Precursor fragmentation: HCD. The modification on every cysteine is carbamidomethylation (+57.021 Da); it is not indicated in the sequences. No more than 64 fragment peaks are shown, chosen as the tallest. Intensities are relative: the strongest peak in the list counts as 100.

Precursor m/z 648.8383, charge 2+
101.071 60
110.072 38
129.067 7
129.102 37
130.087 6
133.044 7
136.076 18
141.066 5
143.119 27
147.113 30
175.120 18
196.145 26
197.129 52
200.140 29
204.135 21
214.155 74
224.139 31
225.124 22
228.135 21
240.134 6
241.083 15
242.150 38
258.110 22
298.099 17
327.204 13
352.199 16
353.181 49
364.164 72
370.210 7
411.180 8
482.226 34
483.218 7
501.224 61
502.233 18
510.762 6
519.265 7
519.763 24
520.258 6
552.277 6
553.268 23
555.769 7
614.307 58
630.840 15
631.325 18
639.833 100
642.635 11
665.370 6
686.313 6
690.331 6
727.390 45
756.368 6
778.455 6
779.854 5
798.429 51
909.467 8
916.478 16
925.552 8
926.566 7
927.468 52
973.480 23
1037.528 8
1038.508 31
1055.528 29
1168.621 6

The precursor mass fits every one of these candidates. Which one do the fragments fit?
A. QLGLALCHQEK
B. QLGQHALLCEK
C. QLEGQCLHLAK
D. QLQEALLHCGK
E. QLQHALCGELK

QLQEALLHCGK, option D.

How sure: 0.99
Interpreted peaks: 101.071 a1, 110.072 immonium H, 129.102 y1-H2O, 130.087 y1-NH3, 133.044 immonium C(cam), 147.113 y1, 204.135 y2, 214.155 a2, 224.139 b2-H2O, 225.124 b2-NH3, 242.150 b2, 258.110 int QE, 298.099 int HC, 352.199 b3-H2O, 353.181 b3-NH3, 364.164 y3, 370.210 b3, 411.180 int LHC, 482.226 b4-NH3, 501.224 y4, 519.265 y9-H2O++, 552.277 b5-H2O, 614.307 y5, 639.833 parent-H2O++, 727.390 y6, 798.429 y7, 909.467 y8-H2O, 916.478 b8-NH3, 927.468 y8, 1037.528 y9-H2O, 1038.508 y9-NH3, 1055.528 y9, 1168.621 y10